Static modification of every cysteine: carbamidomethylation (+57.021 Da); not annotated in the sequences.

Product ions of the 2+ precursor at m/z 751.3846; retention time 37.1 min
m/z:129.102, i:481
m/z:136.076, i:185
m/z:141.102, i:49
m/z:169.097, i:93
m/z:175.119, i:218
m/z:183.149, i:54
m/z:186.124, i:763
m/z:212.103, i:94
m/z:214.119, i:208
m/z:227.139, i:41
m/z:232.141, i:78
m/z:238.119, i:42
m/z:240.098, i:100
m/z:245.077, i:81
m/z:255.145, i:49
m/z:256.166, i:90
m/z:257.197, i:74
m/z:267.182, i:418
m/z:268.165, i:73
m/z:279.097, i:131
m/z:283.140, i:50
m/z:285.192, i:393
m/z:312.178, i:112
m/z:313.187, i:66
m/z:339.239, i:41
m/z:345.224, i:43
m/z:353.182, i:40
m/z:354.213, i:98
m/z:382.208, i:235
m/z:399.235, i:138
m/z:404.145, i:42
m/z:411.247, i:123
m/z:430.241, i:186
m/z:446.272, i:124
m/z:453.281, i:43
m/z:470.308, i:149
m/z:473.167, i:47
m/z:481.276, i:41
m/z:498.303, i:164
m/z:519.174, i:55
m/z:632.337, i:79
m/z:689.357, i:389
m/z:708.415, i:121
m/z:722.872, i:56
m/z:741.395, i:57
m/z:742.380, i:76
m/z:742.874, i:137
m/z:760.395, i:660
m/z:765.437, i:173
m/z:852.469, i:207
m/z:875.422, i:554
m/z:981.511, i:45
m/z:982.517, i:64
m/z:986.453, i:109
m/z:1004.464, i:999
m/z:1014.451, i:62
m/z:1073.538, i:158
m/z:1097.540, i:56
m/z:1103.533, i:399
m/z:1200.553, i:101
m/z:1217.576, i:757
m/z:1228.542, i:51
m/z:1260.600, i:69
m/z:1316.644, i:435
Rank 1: GKVNVEDAGGETLGR (confident, 99%)
Formula: C61H104N20O24
Share of listed intensity explained: 72%
Cleavages seen: 13 of 14
Neutral mass: 1500.755 Da
Peak annotations: 175.119 -> y(1); 232.141 -> y(2); 345.224 -> y(3); 446.272 -> y(4); 632.337 -> y(6); 689.357 -> y(7); 760.395 -> y(8); 875.422 -> y(9); 1004.464 -> y(10); 1103.533 -> y(11); 1217.576 -> y(12); 1316.644 -> y(13); 722.872 -> y(14)++; 186.124 -> b(2); 285.192 -> b(3); 399.235 -> b(4); 498.303 -> b(5); 742.380 -> b(7); 986.453 -> y(10)-H2O; 1200.553 -> y(12)-NH3; 169.097 -> b(2)-NH3; 267.182 -> b(3)-H2O; 268.165 -> b(3)-NH3; 382.208 -> b(4)-NH3; 481.276 -> b(5)-NH3; 257.197 -> a(3); 470.308 -> a(5); 742.874 -> prec-NH3++; 214.119 -> internal VN; 245.077 -> internal ED; 313.187 -> internal VNV

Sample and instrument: Sampled organism(s): Homo sapiens. The sample: clinical group: histologically normal; time: fetal; material: liver; extract: basic reversed-phase peptide fractionation; method: basic reversed-phase fractionation, LTQ Orbitrap Elite; fraction: 05. The peptide ions were fragmented by HCD.